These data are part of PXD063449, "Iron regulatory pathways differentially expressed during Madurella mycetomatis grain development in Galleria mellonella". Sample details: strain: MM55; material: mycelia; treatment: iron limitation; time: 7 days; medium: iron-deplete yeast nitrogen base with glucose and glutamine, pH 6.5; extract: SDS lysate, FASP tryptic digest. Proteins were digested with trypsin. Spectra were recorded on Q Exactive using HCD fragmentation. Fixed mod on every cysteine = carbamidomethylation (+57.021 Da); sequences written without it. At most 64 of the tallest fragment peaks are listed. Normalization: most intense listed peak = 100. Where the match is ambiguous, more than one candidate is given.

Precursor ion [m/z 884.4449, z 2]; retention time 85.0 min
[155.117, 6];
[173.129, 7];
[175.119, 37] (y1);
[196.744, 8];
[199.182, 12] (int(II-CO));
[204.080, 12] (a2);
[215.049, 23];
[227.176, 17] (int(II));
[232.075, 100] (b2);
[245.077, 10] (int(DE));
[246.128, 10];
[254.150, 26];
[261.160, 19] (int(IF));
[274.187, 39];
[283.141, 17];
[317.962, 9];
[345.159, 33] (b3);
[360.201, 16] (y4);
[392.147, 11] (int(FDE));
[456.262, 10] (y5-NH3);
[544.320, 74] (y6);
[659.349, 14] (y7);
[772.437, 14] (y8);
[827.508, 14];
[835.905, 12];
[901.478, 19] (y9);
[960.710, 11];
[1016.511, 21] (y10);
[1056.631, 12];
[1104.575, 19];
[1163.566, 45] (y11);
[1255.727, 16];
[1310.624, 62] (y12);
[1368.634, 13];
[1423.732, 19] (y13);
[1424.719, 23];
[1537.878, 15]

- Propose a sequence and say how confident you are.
  ACIIFFDEIDAIGGAR (0.90)